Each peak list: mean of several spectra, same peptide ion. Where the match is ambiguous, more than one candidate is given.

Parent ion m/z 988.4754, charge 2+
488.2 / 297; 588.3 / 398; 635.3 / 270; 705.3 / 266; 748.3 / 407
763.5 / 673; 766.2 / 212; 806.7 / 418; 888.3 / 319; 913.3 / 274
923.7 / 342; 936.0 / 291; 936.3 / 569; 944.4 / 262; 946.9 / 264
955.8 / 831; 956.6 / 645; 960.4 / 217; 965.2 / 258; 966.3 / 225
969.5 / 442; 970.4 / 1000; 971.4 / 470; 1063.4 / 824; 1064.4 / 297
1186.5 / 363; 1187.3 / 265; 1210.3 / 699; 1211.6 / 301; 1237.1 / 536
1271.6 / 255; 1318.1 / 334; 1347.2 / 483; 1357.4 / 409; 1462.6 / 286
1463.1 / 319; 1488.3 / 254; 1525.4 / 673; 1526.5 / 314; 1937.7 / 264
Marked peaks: y4 at 488.2 | y5 +F at 635.3 | y6 +L at 748.3 | y9 +GEE at 1063.4 | y10 +F at 1210.3 | y11 +F at 1357.4 | y13 +PA at 1525.4 | y13²⁺ at 763.5 | y14²⁺ +S at 806.7 | y15²⁺ +Y at 888.3 | b7 at 766.2 | b8 +F at 913.3 | b9 +G at 970.4 | b13 at 1488.3 | b9 isotope at 971.4 | y9 isotope at 1064.4 | y13 isotope at 1526.5
Ranking:
1) AEYSPAFFGEELFAELR, confident, 99%
Mods: none | Chemical formula: C93H130N20O28 | Monoisotopic mass: 1974.9363 Da | Bonds covered: 10 of 16

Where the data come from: Source species: Escherichia coli. Note that fragmentation was by CID. Fragment m/z values are accurate only to about 0.5.